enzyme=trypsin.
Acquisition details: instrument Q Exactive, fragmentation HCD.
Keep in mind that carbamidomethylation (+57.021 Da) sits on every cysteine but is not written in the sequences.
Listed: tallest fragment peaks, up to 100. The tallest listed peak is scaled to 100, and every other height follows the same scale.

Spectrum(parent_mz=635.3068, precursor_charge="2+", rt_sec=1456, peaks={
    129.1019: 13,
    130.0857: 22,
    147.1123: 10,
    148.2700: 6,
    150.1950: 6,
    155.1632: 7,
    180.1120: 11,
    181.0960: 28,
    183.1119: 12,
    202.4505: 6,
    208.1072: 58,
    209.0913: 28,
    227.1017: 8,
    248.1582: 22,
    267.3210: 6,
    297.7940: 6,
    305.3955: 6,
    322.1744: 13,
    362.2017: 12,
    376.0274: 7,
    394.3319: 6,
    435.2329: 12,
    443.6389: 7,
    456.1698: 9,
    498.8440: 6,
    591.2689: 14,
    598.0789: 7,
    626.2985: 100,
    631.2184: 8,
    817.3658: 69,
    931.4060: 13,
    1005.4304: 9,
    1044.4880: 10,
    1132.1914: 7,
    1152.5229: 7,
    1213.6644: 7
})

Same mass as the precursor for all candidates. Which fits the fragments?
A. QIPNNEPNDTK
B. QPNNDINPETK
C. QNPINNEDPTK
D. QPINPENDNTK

Result: D, QPINPENDNTK. A count of matched b and y ions gives 4 for A, 3 for B, 3 for C and 7 for D.

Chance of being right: 99%
What each peak is:
| m/z | ion |
|---|---|
| 147.1123 | y1 |
| 248.1582 | y2 |
| 362.2017 | y3 |
| 591.2689 | y5 |
| 817.3658 | y7 |
| 931.4060 | y8 |
| 1044.4880 | y9 |
| 129.1019 | y1-H2O |
| 130.0857 | y1-NH3 |
| 208.1072 | b2-H2O |
| 209.0913 | b2-NH3 |
| 322.1744 | b3-NH3 |
| 435.2329 | b4-H2O |
| 1005.4304 | b9-NH3 |
| 626.2985 | p-H2O²⁺ |
| 227.1017 | int PE |
| 456.1698 | int PEND |